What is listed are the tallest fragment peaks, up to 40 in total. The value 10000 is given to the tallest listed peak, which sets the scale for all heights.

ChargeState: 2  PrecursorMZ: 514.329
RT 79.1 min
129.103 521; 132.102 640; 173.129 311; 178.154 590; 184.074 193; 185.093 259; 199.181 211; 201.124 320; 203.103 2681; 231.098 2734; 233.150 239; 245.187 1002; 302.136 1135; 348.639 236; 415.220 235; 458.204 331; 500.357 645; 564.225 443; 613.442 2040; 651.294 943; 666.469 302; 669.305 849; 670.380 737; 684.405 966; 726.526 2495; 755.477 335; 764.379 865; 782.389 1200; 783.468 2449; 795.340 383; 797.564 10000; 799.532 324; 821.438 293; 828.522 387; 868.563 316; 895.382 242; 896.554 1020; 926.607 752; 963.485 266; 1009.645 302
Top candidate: TEALLRVLL
Est. probability: 0.99
Mods: none; Elemental formula: C47H86N12O13; Calculated monoisotopic mass: 1026.6437 Da; Intensity explained: 73%; Cleavages seen: 8 of 8; Source protein: Protein delta homolog 1 (DLK1, P80370); Precursor neutral mass: 1026.643 Da; Residues the ladder does not order: none
Fragment ions: 132.102 -> y1+, 245.187 -> y2+, 500.357 -> y4+, 613.442 -> y5+, 726.526 -> y6+, 797.564 -> y7+, 926.607 -> y8+, 231.098 -> b2+, 302.136 -> b3+, 415.220 -> b4+, 684.405 -> b6+, 783.468 -> b7+, 896.554 -> b8+, 203.103 -> a2+, 755.477 -> a7+, 868.563 -> a8+

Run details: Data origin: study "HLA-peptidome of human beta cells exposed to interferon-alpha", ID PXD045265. The sample was taken from Homo sapiens. Sample details: strain: ECN90 beta-cell line; material: pancreatic beta cells; treatment: interferon-alpha; fraction: even HPLC fractions pool. The analysis was done without digesting the sample with a protease. The instrument was Q Exactive HF.